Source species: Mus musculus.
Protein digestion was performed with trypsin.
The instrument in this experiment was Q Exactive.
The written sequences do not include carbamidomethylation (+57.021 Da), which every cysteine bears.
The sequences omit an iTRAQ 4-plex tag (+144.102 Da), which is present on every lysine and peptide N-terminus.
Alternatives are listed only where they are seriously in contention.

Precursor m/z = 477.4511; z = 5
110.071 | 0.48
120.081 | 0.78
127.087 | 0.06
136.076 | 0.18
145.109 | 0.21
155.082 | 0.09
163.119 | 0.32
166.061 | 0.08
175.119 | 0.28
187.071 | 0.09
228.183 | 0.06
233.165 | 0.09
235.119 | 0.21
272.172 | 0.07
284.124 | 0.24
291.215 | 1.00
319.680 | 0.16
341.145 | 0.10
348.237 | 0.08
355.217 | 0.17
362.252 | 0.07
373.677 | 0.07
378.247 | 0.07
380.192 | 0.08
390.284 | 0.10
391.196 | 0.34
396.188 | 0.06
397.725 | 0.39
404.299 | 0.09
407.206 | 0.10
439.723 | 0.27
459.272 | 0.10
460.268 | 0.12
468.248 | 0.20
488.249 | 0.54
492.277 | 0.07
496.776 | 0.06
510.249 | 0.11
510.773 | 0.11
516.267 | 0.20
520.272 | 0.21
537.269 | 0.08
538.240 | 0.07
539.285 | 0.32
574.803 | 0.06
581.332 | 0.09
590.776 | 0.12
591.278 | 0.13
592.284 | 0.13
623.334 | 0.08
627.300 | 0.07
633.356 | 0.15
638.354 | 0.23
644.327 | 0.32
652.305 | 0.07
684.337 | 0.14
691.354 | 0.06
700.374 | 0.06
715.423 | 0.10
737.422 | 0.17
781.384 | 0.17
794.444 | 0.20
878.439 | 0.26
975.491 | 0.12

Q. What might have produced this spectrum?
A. WHLGVGPEGAFLPPHQGFHR 0.99

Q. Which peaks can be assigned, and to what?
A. H immonium 110.07, F immonium 120.08, GP-CO internal 127.09, tag ion 145.11, GP internal 155.08, y1 175.12, EG internal 187.07, PH internal 235.12, GPE internal 284.12, b4++ 319.68, GPEG internal 341.15, y6++ 391.20, b6++ 397.73, y7++ 439.72, b2 468.25, y8++ 488.25, b8++ 510.77, y4 516.27, b9++ 539.29, b10++ 574.80, b3 581.33, b16+++ 623.33, y5-NH3 627.30, b4 638.35, y5 644.33, b18+++ 691.35, b5 737.42, y6 781.38, b6 794.44, y7 878.44, y8 975.49

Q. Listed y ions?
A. y1, y4, y5, y6, y7 and y8.

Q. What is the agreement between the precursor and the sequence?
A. The theoretical m/z is 477.4524, which gives an error of -2.7 ppm.

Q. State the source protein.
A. Arylsulfatase A (Arsa, P50428), residues 123 to 142.

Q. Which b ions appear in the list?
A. b2, b3, b4, b5, b6, b8, b9, b10, b16 and b18.